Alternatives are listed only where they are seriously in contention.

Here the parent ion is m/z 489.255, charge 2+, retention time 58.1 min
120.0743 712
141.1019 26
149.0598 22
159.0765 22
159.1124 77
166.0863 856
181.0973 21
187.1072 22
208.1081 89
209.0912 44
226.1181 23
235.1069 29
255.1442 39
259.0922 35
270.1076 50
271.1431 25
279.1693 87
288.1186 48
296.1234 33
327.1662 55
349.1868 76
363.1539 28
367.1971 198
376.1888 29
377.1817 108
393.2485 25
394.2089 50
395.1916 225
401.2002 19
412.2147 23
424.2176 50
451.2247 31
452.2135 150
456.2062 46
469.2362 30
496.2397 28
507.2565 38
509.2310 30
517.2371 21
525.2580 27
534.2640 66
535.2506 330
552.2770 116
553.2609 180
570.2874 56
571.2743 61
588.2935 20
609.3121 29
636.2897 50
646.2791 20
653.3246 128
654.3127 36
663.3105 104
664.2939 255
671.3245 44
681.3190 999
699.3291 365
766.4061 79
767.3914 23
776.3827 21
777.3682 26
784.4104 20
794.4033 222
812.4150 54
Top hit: QPSVGTEIF
Match confidence: 0.99
Mods: none
Bonds covered: 6 of 8
Source protein: Heterogeneous nuclear ribonucleoprotein Q (SYNCRIP, O60506)
Location: 157-165
Taxon: Homo sapiens
Observed mass: 976.495 Da
Order taken from the database: Q1-P2, S3-V4
Labelled peaks: 159.0765 (internal GT), 159.1124 (internal SV-28), 166.0863 (y1), 187.1072 (internal SV), 208.1081 (b2-18), 209.0912 (b2-17), 226.1181 (b2), 270.1076 (internal GTE-18), 279.1693 (y2), 288.1186 (internal GTE), 296.1234 (b3-17), 394.2089 (b4-18), 395.1916 (b4-17), 401.2002 (internal GTEI), 412.2147 (b4), 451.2247 (b5-18), 452.2135 (b5-17), 469.2362 (b5), 552.2770 (b6-18), 553.2609 (b6-17), 570.2874 (b6), 571.2743 (internal PSVGTE), 681.3190 (b7-18), 699.3291 (b7), 794.4033 (b8-18), 812.4150 (b8)

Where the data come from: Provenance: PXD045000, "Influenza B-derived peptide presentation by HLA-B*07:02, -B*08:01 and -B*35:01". Biological source: Homo sapiens. The peptides under study were measured in the absence of a protease digestion step. The mass spectrometer was Q Exactive.